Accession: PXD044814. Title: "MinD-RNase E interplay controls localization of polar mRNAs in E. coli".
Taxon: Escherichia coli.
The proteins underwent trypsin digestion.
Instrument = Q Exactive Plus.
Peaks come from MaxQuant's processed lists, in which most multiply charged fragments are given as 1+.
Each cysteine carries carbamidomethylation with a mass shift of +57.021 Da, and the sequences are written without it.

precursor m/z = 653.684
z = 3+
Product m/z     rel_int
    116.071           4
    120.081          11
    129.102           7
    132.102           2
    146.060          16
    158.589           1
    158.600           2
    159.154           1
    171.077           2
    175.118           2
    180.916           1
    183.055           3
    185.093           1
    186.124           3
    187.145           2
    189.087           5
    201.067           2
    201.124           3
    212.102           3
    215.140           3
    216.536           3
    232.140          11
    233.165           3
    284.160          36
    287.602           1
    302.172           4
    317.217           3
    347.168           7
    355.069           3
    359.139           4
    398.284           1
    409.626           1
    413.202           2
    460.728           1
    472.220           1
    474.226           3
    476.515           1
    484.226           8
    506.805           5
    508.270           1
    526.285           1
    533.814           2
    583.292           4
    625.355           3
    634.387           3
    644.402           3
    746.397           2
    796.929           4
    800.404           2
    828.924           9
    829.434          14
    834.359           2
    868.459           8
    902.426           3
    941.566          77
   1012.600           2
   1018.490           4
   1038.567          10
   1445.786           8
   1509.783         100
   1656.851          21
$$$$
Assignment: W(+31.99)KEGEATLAPSLDLVGKI
Assignment confidence: 40%
Also possible: anything else 60%
Neutral mass: 1958.030 Da
Fragment ions: 132.10 [y1], 317.22 [y3], 644.40 [y6], 941.57 [y9], 1012.60 [y10], 506.81 [y10 2+], 347.17 [b2], 834.36 [b7], 474.23 [b8 2+], 1018.49 [b9], 413.20 [int PSLD], 526.29 [int PSLDL], 625.36 [int PSLDLV]